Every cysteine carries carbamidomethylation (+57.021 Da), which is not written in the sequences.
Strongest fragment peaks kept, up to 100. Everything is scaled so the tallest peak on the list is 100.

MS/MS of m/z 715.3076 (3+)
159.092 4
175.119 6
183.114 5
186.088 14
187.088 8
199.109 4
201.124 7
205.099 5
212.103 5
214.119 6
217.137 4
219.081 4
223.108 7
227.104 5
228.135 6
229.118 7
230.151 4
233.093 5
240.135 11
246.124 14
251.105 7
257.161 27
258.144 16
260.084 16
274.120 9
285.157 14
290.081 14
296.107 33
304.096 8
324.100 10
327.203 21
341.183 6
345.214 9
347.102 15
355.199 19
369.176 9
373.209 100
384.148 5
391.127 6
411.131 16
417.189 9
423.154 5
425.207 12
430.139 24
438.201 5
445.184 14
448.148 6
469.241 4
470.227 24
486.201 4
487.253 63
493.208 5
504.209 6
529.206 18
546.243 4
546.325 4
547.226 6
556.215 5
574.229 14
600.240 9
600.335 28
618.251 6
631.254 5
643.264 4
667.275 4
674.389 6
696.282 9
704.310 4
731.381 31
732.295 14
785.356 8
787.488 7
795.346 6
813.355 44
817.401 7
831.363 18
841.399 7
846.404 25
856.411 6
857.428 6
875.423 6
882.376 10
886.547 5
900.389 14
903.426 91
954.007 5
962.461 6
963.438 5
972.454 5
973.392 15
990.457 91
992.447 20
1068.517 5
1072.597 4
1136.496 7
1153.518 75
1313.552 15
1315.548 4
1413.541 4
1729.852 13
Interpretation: AGGVCEGTVCYSGDMLNPT[Formyl]K 0.85
Mods: formylation on T19; Precursor error: -0.5 ppm; Explained intensity: 70%; Organism: Sordaria macrospora; Order not shown by the fragments: A1-G3, P18-K20
Peaks accounted for:
| m/z | ion |
|---|---|
| 183.114 | internal TV-H2O |
| 186.088 | b3+ |
| 199.109 | internal PT[Formyl]-CO |
| 201.124 | internal TV |
| 212.103 | internal NP |
| 214.119 | internal GGV |
| 223.108 | internal YS-CO |
| 227.104 | internal PT[Formyl] |
| 228.135 | internal LN |
| 233.093 | internal YS-H2O |
| 251.105 | internal YS |
| 257.161 | a4+ |
| 258.144 | y2-H2O+ |
| 285.157 | b4+ |
| 290.081 | internal CE |
| 296.107 | internal CY-CO |
| 304.096 | internal GDM |
| 324.100 | internal CY |
| 347.102 | internal CEG |
| 355.199 | y3-H2O+ |
| 373.209 | y3+ |
| 391.127 | internal SGDM |
| 411.131 | internal CYS |
| 417.189 | a5+ |
| 423.154 | internal YSGD |
| 445.184 | b5+ |
| 448.148 | internal CEGT |
| 469.241 | y4-H2O+ |
| 470.227 | y4-NH3+ |
| 487.253 | y4+ |
| 556.215 | b6-H2O+ |
| 574.229 | b6+ |
| 600.335 | y5+ |
| 631.254 | b7+ |
| 731.381 | y6+ |
| 732.295 | b8+ |
| 813.355 | b9-H2O+ |
| 831.363 | b9+ |
| 846.404 | y7+ |
| 903.426 | y8+ |
| 972.454 | y9-H2O+ |
| 973.392 | b10-H2O+ |
| 990.457 | y9+ |
| 1136.496 | y10-NH3+ |
| 1153.518 | y10+ |
| 1313.552 | y11+ |
| 1413.541 | b14+ |

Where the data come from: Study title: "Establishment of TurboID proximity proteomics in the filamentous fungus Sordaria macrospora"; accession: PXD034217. The biological source of the sample is Sordaria macrospora. Experimental condition: material: mycelium; medium: Sordaria Westergaard's medium with 50 nM biotin and 40 mg/L arginine; time: 4 days growth; treatment: biotin boost 10 µM, 30 min; extract: biotin affinity purification (Strep-Tactin). The proteins were cleaved with trypsin. Mass spectrometer: Q Exactive HF. Fragment peaks have been charge-reduced to 1+ wherever their charge could be determined.